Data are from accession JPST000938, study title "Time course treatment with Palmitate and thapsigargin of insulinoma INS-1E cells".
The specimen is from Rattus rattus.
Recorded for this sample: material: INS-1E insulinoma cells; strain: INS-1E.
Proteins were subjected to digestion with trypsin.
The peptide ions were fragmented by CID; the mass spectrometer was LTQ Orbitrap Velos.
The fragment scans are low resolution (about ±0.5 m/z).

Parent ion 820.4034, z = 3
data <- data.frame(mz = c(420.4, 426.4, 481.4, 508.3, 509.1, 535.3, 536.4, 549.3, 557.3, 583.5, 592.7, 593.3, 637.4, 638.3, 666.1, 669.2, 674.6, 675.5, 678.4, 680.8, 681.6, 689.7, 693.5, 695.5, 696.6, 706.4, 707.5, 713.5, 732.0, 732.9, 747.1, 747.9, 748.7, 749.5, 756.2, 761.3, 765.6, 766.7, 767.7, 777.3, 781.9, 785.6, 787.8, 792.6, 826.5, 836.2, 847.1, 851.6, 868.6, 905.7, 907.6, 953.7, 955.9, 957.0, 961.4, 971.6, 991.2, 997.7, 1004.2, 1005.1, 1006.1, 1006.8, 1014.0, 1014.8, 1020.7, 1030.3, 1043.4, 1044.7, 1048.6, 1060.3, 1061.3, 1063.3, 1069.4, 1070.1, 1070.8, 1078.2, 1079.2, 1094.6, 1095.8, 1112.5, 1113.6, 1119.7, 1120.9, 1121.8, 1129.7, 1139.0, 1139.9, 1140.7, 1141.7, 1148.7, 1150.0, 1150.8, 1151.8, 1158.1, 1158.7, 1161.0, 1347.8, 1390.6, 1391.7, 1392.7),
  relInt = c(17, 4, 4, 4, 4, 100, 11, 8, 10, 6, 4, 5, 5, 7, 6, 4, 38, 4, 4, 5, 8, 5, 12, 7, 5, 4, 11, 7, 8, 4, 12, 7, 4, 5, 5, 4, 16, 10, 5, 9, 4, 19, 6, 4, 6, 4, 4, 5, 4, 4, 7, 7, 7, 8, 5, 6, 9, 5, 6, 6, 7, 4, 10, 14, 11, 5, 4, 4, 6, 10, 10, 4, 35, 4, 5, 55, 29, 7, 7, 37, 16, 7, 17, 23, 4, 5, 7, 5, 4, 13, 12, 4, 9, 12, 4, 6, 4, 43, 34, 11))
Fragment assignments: b1 (420.4), y2 (508.3), y8^2 (535.3), b2 (549.3), b6^2 (557.3), y10^2 (674.6), y5 (785.6), b4 (868.6), y15^2 (1020.7), y8 (1069.4), b6-H2O (1094.6), b6 (1112.5), b6 iso1 (1113.6), y10 (1347.8), b8 (1390.6), b8 iso1 (1391.7)
Top candidate: [+304.2054]-DEYREDYDAGRGGYGK[+304.2054] (99%)
Formula: C92[13C]14H159N29[15N]2O36
Calculated mass: 2458.1974 Da
Error: -3.7 ppm
Cleavages seen: 7 of 15
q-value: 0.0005
Source protein: Nuclear cap-binding protein subunit 2 (Ncbp2, B1WC40)